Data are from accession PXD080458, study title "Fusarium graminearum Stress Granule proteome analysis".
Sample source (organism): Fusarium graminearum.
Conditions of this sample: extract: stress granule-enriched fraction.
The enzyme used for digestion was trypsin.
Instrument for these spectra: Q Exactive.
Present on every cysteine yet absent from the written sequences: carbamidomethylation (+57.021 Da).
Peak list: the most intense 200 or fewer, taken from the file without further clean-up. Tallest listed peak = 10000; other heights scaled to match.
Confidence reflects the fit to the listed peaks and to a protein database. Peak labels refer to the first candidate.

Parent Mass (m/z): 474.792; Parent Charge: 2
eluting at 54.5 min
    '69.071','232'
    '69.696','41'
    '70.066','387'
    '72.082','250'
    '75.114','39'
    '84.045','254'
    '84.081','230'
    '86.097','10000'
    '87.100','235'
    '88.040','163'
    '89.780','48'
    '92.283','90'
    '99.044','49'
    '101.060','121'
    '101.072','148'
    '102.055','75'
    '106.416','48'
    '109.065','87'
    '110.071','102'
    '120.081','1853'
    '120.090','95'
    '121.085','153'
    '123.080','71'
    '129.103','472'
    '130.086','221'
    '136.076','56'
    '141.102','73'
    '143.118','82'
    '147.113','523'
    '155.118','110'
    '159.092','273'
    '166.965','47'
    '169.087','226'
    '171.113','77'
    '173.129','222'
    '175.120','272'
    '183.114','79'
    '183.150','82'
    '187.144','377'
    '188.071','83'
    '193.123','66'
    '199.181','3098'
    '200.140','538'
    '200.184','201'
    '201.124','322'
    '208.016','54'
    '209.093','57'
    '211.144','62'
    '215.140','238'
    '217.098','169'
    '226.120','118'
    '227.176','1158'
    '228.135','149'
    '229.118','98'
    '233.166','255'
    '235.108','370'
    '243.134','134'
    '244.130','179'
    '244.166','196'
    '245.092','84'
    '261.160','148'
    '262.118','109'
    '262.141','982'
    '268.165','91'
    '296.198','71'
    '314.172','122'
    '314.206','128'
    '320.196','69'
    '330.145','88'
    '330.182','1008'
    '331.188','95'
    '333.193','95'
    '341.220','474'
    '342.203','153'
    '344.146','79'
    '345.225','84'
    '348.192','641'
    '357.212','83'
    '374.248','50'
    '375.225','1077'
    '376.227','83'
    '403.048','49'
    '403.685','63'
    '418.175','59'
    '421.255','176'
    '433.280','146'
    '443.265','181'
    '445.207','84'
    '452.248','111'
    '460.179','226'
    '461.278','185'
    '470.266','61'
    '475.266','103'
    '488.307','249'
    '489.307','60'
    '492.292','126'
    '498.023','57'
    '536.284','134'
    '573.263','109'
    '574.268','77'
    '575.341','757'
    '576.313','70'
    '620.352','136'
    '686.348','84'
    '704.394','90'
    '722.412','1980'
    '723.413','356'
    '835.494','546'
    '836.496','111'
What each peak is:
147.113 → y1 +K
262.141 → y2 +D
375.225 → y3 +L
488.307 → y4 +I
575.341 → y5 +S
722.412 → y6 +F
835.494 → y7 +L
227.176 → b2 +IL
374.248 → b3 +F
461.278 → b4 +S
129.103 → y1-H2O
130.086 → y1-NH3
244.130 → y2-H2O
357.212 → y3-H2O
704.394 → y6-H2O
443.265 → b4-H2O
199.181 → a2
433.280 → a4
173.129 → internal SI-CO
183.114 → internal SI-H2O
201.124 → internal SI
217.098 → internal FS-H2O
229.118 → internal LD
233.166 → internal LF-CO
235.108 → internal FS
261.160 → internal LF
296.198 → internal SIL-H2O
314.206 → internal SIL
330.182 → internal LFS-H2O
342.203 → internal ILD
348.192 → internal LFS
84.081 → imm K-NH3
86.097 → imm L/I
88.040 → imm D
120.081 → imm F
87.100 → imm L/I 13C
121.085 → imm F 13C
200.184 → a2 13C
331.188 → internal LFS-H2O 13C
376.227 → y3 13C
489.307 → y4 13C
723.413 → y6 13C
836.496 → y7 13C
Best candidate: ILFSILDK (99%)
Modified residues: none; Chemical formula: C46H77N9O12; Theoretical neutral mass: 947.5692 Da; Bond coverage: 7 of 7; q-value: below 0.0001; Protein: Kynurenine 3-monooxygenase (BNA4, A0A2H3FXR8); Neutral mass: 947.569 Da; Order taken from the database: none